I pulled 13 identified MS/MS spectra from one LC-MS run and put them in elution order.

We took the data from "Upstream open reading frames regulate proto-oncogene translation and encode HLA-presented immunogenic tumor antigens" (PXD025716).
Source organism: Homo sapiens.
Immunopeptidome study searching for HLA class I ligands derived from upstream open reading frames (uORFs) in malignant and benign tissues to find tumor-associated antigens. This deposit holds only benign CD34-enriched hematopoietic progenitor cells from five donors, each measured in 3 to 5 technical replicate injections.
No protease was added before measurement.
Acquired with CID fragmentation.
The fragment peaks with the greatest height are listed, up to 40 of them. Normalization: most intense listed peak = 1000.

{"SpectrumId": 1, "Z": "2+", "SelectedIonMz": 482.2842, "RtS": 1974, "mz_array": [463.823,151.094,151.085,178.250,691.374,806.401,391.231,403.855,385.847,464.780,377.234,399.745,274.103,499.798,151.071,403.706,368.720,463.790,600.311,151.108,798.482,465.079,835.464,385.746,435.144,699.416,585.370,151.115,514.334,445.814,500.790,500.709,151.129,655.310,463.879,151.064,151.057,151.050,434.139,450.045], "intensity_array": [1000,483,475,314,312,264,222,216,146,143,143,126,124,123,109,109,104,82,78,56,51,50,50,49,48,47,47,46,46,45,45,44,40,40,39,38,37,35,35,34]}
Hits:
#1 KSKGLANVF (confidence 90%)
Monoisotopic mass: 962.5549 Da; Precursor mass error: -1.1 ppm; Bonds covered: 5 of 8; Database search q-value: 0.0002; Organism: Homo sapiens
Peak identities:
mz,ion
835.46,y8
514.33,b5
585.37,b6
699.42,b7
798.48,b8
399.75,b8++
391.23,b8-NH3++

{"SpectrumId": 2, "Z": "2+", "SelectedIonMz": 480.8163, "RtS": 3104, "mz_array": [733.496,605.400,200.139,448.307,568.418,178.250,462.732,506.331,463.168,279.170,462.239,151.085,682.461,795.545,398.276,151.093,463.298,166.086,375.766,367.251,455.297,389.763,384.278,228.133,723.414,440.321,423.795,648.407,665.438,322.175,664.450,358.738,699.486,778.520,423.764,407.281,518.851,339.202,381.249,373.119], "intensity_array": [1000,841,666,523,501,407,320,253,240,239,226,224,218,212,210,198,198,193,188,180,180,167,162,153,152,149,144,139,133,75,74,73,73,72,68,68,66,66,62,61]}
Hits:
#1 NLKVKVLF (confidence 99%)
Monoisotopic mass: 959.6168 Da; Precursor mass error: +1.3 ppm; Bonds covered: 6 of 7; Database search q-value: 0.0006; Organism: Homo sapiens
Peak identities:
mz,ion
166.09,y1
279.17,y2
506.33,y4
605.40,y5
733.50,y6
367.25,y6++
423.80,y7++
228.13,b2
455.30,b4
682.46,b6
795.55,b7
398.28,b7++
358.74,y6-NH3++
339.20,b3-NH3
664.45,b6-H2O
665.44,b6-NH3
778.52,b7-NH3
389.76,b7-NH3++
200.14,a2
440.32,internal VKVL

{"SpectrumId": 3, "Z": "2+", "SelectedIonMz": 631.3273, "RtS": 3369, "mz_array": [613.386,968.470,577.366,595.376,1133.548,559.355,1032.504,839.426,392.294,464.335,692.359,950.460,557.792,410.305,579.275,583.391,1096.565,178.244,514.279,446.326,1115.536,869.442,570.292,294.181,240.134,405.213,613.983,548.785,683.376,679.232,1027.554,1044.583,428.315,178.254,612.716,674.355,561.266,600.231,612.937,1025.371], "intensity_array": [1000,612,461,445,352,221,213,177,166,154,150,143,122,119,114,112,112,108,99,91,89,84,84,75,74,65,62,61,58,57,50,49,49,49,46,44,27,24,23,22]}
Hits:
#1 KTYGEIFEKF (confidence 99%)
Monoisotopic mass: 1260.6390 Da; Precursor mass error: +0.8 ppm; Bonds covered: 8 of 9; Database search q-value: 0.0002; Organism: Homo sapiens
Peak identities:
mz,ion
294.18,y2
570.29,y4
683.38,y5
869.44,y7
1032.50,y8
1133.55,y9
579.28,b5
692.36,b6
839.43,b7
968.47,b8
1096.57,b9
548.79,b9++
405.21,y3-H2O
1115.54,y9-H2O
561.27,b5-H2O
674.36,b6-H2O
950.46,b8-H2O

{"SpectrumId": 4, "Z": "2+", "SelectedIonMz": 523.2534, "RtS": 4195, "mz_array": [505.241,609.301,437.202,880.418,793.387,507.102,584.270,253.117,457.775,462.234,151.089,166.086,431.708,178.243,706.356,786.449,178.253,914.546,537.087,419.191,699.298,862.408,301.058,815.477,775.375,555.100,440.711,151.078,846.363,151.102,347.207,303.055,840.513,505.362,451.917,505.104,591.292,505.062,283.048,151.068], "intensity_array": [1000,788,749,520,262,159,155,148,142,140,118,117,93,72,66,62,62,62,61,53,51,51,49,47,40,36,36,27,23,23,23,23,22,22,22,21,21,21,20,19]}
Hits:
#1 KAFDFPSSF (confidence 99%)
Monoisotopic mass: 1044.4916 Da; Precursor mass error: +0.6 ppm; Bonds covered: 7 of 8; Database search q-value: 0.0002; Organism: Homo sapiens
Peak identities:
mz,ion
166.09,y1
253.12,y2
437.20,y4
584.27,y5
699.30,y6
846.36,y7
347.21,b3
462.23,b4
609.30,b5
706.36,b6
793.39,b7
880.42,b8
440.71,b8++
419.19,y4-H2O
591.29,b5-H2O
775.38,b7-H2O
862.41,b8-H2O
431.71,b8-H2O++

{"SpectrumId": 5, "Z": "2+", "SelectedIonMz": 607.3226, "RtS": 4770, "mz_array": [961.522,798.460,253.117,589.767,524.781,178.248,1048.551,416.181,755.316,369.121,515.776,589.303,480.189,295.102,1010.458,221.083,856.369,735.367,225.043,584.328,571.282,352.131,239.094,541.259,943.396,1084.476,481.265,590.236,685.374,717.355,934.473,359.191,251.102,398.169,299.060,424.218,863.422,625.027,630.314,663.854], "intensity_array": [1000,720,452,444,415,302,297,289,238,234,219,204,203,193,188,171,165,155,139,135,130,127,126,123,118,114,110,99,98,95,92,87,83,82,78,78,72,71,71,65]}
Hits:
#1 RLWQTLYSF (confidence 99%)
Monoisotopic mass: 1212.6291 Da; Precursor mass error: +1.2 ppm; Bonds covered: 5 of 8; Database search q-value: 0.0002; Organism: Homo sapiens
Peak identities:
mz,ion
253.12,y2
416.18,y3
630.31,y5
584.33,b4
685.37,b5
798.46,b6
961.52,b7
481.27,b7++
1048.55,b8
524.78,b8++
398.17,y3-H2O
515.78,b8-H2O++
251.10,internal YS
Probably mixed in: ASLSTFQQM(ox)W [z=2] - y2 352.13, b4 359.19, y3 480.19, b7 735.37, y5 755.32, b8 863.42, y7 943.40, b9 1010.46

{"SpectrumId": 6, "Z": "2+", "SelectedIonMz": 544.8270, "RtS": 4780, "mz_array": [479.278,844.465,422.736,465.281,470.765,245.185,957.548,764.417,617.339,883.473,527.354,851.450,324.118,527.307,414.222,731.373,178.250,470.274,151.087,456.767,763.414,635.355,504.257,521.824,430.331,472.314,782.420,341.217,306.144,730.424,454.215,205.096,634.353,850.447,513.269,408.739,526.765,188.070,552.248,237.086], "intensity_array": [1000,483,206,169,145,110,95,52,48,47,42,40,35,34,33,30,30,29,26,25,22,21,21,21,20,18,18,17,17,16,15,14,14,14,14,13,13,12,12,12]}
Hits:
#1 FRAEINILL (confidence 99%)
Monoisotopic mass: 1087.6390 Da; Precursor mass error: +0.4 ppm; Bonds covered: 4 of 8; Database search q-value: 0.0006; Organism: Homo sapiens
Peak identities:
mz,ion
245.19,y2
472.31,y4
504.26,b4
617.34,b5
844.47,b7
422.74,b7++
957.55,b8
479.28,b8++
414.22,b7-NH3++
470.27,b8-H2O++
470.77,b8-NH3++
341.22,internal INI

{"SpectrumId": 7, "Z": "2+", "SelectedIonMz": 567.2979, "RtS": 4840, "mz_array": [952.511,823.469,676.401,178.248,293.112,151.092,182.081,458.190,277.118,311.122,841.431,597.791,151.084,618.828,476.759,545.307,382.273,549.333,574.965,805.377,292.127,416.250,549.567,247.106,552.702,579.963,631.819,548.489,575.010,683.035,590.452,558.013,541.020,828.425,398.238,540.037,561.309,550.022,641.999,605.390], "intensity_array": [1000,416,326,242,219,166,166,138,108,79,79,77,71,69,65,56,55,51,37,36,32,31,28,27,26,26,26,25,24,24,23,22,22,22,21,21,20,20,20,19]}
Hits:
#1 KSLSFLFEY (confidence 99%)
Monoisotopic mass: 1132.5805 Da; Precursor mass error: +0.7 ppm; Bonds covered: 5 of 8; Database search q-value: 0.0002; Organism: Homo sapiens
Peak identities:
mz,ion
182.08,y1
311.12,y2
458.19,y3
805.38,y6
416.25,b4
676.40,b6
823.47,b7
952.51,b8
476.76,b8++
293.11,y2-H2O
398.24,b4-H2O
545.31,b5-H2O
277.12,internal FE

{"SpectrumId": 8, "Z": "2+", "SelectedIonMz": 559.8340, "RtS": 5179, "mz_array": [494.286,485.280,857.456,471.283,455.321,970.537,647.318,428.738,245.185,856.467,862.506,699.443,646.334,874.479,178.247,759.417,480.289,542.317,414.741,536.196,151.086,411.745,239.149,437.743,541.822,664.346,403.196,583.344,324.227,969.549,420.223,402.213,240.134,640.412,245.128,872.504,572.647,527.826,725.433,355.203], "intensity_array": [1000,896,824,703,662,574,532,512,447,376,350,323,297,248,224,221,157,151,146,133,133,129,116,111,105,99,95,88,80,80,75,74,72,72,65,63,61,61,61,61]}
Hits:
#1 QKYPFPILI (confidence 99%)
Monoisotopic mass: 1117.6536 Da; Precursor mass error: -0.1 ppm; Bonds covered: 5 of 8; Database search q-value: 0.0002; Organism: Homo sapiens
Peak identities:
mz,ion
245.19,y2
455.32,y4
699.44,y6
862.51,y7
420.22,b3
664.35,b5
874.48,b7
437.74,b7++
494.29,b8++
239.15,b2-H2O
240.13,b2-NH3
402.21,b3-H2O
403.20,b3-NH3
646.33,b5-H2O
647.32,b5-NH3
856.47,b7-H2O
857.46,b7-NH3
428.74,b7-H2O++
969.55,b8-H2O
970.54,b8-NH3
485.28,b8-H2O++
245.13,internal PF
324.23,internal PIL

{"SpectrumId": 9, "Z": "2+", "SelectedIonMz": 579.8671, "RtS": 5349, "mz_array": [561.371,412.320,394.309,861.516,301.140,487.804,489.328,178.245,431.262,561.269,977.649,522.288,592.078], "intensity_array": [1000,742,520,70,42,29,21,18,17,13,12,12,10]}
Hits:
#1 IALPSLRILY (confidence 90%)
Monoisotopic mass: 1157.7172 Da; Precursor mass error: +2.1 ppm; Bonds covered: 3 of 9; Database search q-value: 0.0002; Organism: Homo sapiens
Peak identities:
mz,ion
861.52,y7
431.26,y7++
487.80,y8++
977.65,b9
489.33,b9++

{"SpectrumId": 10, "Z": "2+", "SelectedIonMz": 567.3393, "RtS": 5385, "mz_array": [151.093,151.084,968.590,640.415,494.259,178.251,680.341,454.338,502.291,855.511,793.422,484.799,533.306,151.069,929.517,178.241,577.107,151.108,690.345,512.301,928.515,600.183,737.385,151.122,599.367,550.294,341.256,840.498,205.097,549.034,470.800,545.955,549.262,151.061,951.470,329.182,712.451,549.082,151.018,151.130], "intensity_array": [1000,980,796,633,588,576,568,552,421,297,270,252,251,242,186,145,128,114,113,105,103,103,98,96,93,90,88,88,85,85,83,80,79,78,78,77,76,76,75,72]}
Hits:
#1 KVLIWSQLF (confidence 99%)
Monoisotopic mass: 1132.6645 Da; Precursor mass error: -0.4 ppm; Bonds covered: 5 of 8; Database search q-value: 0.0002; Organism: Homo sapiens
Peak identities:
mz,ion
494.26,y4
680.34,y5
793.42,y6
341.26,b3
454.34,b4
640.42,b5
855.51,b7
968.59,b8
484.80,b8++
329.18,internal SQL

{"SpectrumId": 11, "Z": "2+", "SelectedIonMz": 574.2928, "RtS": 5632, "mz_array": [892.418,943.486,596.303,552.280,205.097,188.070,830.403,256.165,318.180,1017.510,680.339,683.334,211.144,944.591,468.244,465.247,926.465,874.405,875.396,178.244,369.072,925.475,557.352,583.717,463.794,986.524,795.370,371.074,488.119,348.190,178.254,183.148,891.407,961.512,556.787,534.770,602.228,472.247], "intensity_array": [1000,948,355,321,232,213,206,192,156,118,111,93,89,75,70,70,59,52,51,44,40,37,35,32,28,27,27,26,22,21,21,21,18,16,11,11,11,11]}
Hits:
#1 AALPDQSFLW (confidence 99%)
Monoisotopic mass: 1146.5710 Da; Precursor mass error: +0.1 ppm; Bonds covered: 7 of 9; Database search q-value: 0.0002; Organism: Homo sapiens
Peak identities:
mz,ion
205.10,y1
318.18,y2
465.25,y3
552.28,y4
680.34,y5
795.37,y6
892.42,y7
256.17,b3
468.24,b5
596.30,b6
683.33,b7
830.40,b8
943.49,b9
874.41,y7-H2O
875.40,y7-NH3
925.48,b9-H2O
926.47,b9-NH3
183.15,internal LP-CO
211.14,internal LP
348.19,internal SFL

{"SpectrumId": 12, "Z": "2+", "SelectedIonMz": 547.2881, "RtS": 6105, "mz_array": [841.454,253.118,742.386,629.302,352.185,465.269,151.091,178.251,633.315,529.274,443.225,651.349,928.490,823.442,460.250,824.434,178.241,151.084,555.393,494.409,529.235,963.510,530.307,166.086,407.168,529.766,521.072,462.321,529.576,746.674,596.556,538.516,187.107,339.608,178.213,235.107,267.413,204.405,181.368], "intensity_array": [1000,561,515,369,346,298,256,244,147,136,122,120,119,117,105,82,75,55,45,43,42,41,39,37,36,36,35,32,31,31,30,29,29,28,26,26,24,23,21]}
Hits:
#1 SLNQWLVSF (confidence 99%)
Monoisotopic mass: 1092.5604 Da; Precursor mass error: +1.1 ppm; Bonds covered: 5 of 8; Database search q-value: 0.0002; Organism: Homo sapiens
Peak identities:
mz,ion
166.09,y1
253.12,y2
352.19,y3
465.27,y4
651.35,y5
443.23,b4
629.30,b5
742.39,b6
841.45,b7
928.49,b8
235.11,y2-H2O
823.44,b7-H2O
824.43,b7-NH3
187.11,internal VS

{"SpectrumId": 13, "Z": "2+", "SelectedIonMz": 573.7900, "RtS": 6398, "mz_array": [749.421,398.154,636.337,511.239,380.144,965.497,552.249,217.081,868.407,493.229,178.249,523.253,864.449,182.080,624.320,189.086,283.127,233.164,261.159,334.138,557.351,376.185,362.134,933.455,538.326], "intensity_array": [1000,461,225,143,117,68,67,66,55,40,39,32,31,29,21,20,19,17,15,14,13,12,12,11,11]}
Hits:
#1 FIDFLIDTY (confidence 99%)
Monoisotopic mass: 1145.5645 Da; Precursor mass error: +0.8 ppm; Bonds covered: 7 of 8; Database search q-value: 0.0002; Organism: Homo sapiens
Peak identities:
mz,ion
182.08,y1
283.13,y2
398.15,y3
511.24,y4
624.32,y5
261.16,b2
376.19,b3
523.25,b4
636.34,b5
749.42,b6
864.45,b7
965.50,b8
380.14,y3-H2O
493.23,y4-H2O
868.41,y7-H2O
233.16,a2
189.09,internal DT-CO
217.08,internal DT